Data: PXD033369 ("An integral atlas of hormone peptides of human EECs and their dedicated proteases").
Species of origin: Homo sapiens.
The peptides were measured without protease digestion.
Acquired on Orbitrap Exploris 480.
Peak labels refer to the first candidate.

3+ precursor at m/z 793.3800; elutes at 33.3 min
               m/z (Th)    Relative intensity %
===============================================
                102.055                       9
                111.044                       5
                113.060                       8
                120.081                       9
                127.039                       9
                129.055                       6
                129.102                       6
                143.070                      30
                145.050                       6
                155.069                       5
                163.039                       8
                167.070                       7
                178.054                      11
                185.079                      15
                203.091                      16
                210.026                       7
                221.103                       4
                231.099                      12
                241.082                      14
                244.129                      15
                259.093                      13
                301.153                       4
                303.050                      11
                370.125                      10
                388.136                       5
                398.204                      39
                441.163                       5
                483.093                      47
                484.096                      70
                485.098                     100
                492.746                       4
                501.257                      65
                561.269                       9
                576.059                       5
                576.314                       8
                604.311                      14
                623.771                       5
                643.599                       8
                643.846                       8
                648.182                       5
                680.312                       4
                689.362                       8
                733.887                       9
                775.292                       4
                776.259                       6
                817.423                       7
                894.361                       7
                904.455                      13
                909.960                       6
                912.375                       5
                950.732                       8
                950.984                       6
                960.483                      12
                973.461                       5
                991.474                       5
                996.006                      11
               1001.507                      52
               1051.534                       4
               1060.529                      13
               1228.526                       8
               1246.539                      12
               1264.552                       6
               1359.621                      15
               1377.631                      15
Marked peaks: 102.055: a1 | 231.099: a2 | 241.082: b2-H2O | 244.129: y2 | 259.093: b2 | 301.153: y3 | 370.125: b3-H2O | 388.136: b3 | 398.204: y4 | 441.163: b4-H2O | 492.746: y9-NH3++ | 501.257: y9++ | 561.269: y5 | 604.311: int(PSQKY) | 623.771: b12-H2O++ | 680.312: b13-H2O++ | 689.362: y6 | 733.887: y14++ | 817.423: y7 | 894.361: b8-H2O | 904.455: y8 | 909.960: y17++ | 912.375: b8 | 960.483: y18++ | 996.006: y19++ | 1001.507: y9 | 1060.529: y20++ | 1246.539: b12-H2O | 1264.552: b12 | 1359.621: b13-H2O | 1377.631: b13
Best match: EEEATNTHPPASLPSQKYPGPQ
Match probability: 99%
Close rivals: none close
Mods: none
Precursor mass error: -0.2 ppm
Explained intensity: 48%
From protein: Chromogranin-A (CHGA, P10645)
Protein positions: 177-198
Order not fixed by the main ion series: N6-H8, P9-S12, P21-Q22